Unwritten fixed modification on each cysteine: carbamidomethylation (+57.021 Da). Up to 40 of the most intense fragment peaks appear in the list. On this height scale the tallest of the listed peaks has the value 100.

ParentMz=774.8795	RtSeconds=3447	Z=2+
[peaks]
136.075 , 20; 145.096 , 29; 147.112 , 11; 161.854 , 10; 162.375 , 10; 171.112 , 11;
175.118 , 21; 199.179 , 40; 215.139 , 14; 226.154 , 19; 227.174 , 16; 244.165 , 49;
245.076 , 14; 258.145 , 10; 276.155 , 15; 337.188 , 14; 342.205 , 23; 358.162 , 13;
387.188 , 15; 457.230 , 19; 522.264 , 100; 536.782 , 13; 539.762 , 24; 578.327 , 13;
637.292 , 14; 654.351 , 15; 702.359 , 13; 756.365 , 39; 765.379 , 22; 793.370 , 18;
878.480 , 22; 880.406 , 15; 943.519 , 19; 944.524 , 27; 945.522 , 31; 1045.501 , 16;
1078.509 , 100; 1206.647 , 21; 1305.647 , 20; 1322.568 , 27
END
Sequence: ILDEPTSGVDPYSR (0.99)
Modified residues: none | Molecular formula: C67H105N17O25 | Theoretical neutral mass: 1547.7468 Da | Mass error: -1.5 ppm | Bond coverage: 8 of 13 | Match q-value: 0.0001 | Protein's organism: Homo sapiens | Precursor neutral mass: 1547.744 Da | Termini: one end was not made by the enzyme
Fragment assignments: immonium Y = 136.075; y_1 = 175.118; a_2 = 199.179; b_2 = 227.174; internal DE = 245.076; b_3 = 342.205; y_4 = 522.264; y_10++ = 539.762; y_5 = 637.292; b_7 = 756.365; y_7 = 793.370; y_8 = 880.406; y_10 = 1078.509; y_12 = 1322.568

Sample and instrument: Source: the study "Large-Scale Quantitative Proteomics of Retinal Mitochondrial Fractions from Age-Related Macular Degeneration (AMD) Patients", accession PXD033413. Organism of origin: Homo sapiens. Enzymatic digestion was performed using trypsin. Instrument for these spectra: Orbitrap Fusion Lumos.